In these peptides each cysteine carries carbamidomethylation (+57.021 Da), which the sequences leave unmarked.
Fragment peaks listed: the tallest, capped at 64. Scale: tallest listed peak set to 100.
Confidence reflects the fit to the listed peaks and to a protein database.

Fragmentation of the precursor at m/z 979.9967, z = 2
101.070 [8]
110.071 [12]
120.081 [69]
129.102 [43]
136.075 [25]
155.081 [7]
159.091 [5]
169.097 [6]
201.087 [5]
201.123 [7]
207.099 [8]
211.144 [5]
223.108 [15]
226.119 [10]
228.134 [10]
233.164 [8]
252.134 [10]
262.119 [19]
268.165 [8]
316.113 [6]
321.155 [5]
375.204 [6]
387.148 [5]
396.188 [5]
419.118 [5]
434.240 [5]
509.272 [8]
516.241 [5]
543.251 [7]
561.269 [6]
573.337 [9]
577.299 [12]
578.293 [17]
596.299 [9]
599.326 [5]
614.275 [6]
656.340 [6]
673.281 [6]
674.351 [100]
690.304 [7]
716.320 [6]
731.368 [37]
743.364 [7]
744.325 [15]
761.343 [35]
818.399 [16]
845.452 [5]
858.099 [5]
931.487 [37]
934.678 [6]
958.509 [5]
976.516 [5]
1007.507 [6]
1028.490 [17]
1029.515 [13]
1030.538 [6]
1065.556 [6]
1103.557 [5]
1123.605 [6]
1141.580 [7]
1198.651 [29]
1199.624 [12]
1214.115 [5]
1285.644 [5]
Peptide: FNLDAEAPAVLSGPPGSLFG
Estimated confidence: confident, 99%
PTMs: none
Chemical formula: C90H135N21O28
Calculated monoisotopic mass: 1957.9785 Da
From protein: Integrin alpha-5 (Itga5, P11688)
Location: 45-64
Organism: Mus musculus
Residues whose order the peaks leave open: F1-N2, D4-A5, P8-A9, P15-L18, F19-G20
What each peak is: y7+ 674.351, imm(F) 120.081, y8+ 731.368, y10+ 931.487, b7+ 761.343, y13+ 1198.651, b2+ 262.119, b10+ 1028.490, y9+ 818.399, y2+ 223.108, b7-NH3+ 744.325, y6+ 577.299, internal GPP 252.134, internal NL 228.134, internal PAV 268.165, internal GP 155.081, b6+ 690.304, internal LS 201.123, b5-H2O+ 543.251, b11+ 1141.580, internal DAE 316.113, y7-H2O+ 656.340, b6-NH3+ 673.281, b3+ 375.204, internal AP 169.097, b5+ 561.269, y11+ 1030.538, internal DAEA 387.148, internal AE 201.087, b13+ 1285.644

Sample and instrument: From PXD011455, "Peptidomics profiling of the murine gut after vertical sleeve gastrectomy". The specimen is from Mus musculus. Conditions of this sample: extract: 80% acetonitrile supernatant, HLB solid phase extraction, reduced and alkylated peptides. Undigested sample; no protease applied. Source instrument: Q Exactive.